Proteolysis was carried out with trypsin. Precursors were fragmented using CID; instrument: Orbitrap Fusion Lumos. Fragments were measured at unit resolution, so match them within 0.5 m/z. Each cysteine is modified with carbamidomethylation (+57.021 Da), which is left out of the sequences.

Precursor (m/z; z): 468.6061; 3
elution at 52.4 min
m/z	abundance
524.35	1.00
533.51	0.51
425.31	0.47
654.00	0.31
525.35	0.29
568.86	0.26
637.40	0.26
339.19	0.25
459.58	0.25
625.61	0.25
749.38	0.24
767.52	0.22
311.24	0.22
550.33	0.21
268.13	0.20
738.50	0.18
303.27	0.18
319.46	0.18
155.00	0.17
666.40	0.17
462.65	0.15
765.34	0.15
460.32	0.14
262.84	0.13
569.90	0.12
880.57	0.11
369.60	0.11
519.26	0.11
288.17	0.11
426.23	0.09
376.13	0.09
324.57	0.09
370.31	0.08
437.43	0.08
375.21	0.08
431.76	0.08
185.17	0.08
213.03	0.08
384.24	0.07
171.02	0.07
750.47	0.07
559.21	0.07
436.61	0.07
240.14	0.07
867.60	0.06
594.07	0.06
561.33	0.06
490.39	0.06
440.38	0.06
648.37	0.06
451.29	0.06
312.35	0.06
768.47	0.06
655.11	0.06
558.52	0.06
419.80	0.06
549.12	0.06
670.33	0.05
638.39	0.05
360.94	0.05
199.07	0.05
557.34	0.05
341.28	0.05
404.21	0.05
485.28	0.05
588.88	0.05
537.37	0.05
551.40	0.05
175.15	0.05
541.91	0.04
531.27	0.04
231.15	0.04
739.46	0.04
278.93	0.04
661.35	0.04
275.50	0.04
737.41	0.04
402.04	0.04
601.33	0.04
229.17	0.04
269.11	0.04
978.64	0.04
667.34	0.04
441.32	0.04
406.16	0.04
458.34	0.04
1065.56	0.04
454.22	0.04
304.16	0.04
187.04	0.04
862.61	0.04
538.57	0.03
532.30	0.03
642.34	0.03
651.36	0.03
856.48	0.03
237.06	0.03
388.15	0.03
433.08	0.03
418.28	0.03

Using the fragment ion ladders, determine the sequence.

The precursor m/z of 468.6061 at charge 3+ translates to a neutral mass of 1402.796 Da.

Take water plus a proton (19.018) as the start and read the y series from the C-terminus:
y1 175.15: +156.13 = R
y2 288.17: +113.02 = L/I
y3 425.31: +137.14 = H
y4 524.35: +99.04 = V
y5 637.40: +113.05 = L/I
y6 738.50: +101.10 = T
y7 867.60: +129.10 = E
y9 1065.56: +197.96 = a gap (could be P + T, or V + V, in either order)
From the end of the y ladder to the whole peptide (MH+): 338.24 = unidentified residues

Beginning at a proton (1.007), read the b ions from the N-terminus:
b2 155.00: +153.99 = a gap (could be G + P, in either order)
b3 268.13: +113.13 = L/I
b4 339.19: +71.06 = A
b6 537.37: +198.18 = a gap (could be P + T, or V + V, in either order)
b7 666.40: +129.03 = E
b8 767.52: +101.12 = T
b9 880.57: +113.05 = L/I

Together the steps give <153.99>LA<198.18>ETLVHLR, with each open stretch written as its mass. Any L could be I.

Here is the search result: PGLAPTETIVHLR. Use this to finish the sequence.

153.99 = PG (calculated 154.074)
198.18 = PT (calculated 198.100)
Calculated mass 1402.793 Da; observed 1402.796 Da.

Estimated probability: 0.99
Matched peaks: 524.35 (y4); 533.51 (y9^2); 425.31 (y3); 654.00 (y12^2); 525.35 (y4+i); 568.86 (y10^2); 637.40 (y5); 339.19 (b4); 625.61 (y11^2); 749.38 (b8-H2O); 767.52 (b8); 311.24 (a4); 268.13 (b3); 738.50 (y6); 319.46 (y5^2); 155.00 (b2); 666.40 (b7); 462.65 (precursor-H2O^3); 262.84 (y4^2); 880.57 (b9); 369.60 (y6^2); 519.26 (b6-H2O); 288.17 (y2); 426.23 (y3+i); 750.47 (b8-H2O+i); 240.14 (a3); 867.60 (y7); 648.37 (b7-H2O); 768.47 (b8+i); 638.39 (y5+i); 537.37 (b6); 175.15 (y1); 739.46 (y6+i); 667.34 (b7+i); 1065.56 (y9); 418.28 (b5-H2O)